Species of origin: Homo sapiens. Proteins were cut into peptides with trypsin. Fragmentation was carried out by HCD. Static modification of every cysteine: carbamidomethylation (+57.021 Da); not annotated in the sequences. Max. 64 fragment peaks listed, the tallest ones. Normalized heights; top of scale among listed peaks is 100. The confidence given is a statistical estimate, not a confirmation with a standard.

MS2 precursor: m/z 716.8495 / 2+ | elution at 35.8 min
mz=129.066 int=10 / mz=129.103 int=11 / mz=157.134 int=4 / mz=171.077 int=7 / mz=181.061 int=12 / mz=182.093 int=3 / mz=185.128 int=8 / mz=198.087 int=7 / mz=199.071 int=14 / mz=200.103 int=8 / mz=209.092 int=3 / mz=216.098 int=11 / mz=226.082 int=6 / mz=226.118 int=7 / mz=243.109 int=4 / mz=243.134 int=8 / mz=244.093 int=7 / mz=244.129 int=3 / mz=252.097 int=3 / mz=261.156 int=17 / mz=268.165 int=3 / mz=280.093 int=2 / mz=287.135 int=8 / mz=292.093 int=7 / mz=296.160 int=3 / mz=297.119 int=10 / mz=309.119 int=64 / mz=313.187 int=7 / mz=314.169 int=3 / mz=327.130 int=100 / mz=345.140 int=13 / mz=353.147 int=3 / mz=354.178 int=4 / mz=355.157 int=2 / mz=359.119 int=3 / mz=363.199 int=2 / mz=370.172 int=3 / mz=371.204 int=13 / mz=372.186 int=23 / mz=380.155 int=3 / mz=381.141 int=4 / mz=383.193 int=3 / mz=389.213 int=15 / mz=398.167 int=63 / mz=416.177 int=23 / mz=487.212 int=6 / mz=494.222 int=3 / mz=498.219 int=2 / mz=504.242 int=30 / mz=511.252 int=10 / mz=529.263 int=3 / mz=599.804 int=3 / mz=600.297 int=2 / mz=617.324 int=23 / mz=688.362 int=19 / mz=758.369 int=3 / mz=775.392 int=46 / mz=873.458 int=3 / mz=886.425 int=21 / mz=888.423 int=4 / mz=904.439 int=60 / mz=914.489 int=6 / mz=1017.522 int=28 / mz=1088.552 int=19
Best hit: ESQAIQ(deam)SALDQNK - firm
Modifications: deamidation on Q6; Calculated mass: 1431.6842 Da; Mass error: +0.2 ppm; Bond coverage: 9 of 12; From protein: Mast cell carboxypeptidase A (CPA3, P15088); Organism: Homo sapiens; Measured neutral mass: 1431.684 Da
What each peak is: 129.103 [y1-H2O], 157.134 [internal AI-CO], 185.128 [internal AI], 198.087 [internal SQ-H2O], 199.071 [b2-H2O], 200.103 [internal QA], 216.098 [internal SQ], 243.109 [internal QN], 243.134 [internal IQ(deam)], 244.093 [internal DQ], 244.129 [y2-NH3], 261.156 [y2], 287.135 [internal SQA], 313.187 [internal QAI], 314.169 [internal AIQ(deam)], 327.130 [b3-H2O], 345.140 [b3], 371.204 [y3-H2O], 372.186 [y3-NH3], 389.213 [y3], 398.167 [b4-H2O], 416.177 [b4], 487.212 [y4-NH3], 504.242 [y4], 511.252 [b5-H2O], 529.263 [b5], 599.804 [y11-H2O++], 600.297 [y5-NH3], 617.324 [y5], 688.362 [y6], 758.369 [y7-NH3], 775.392 [y7], 886.425 [y8-H2O], 904.439 [y8], 1017.522 [y9], 1088.552 [y10]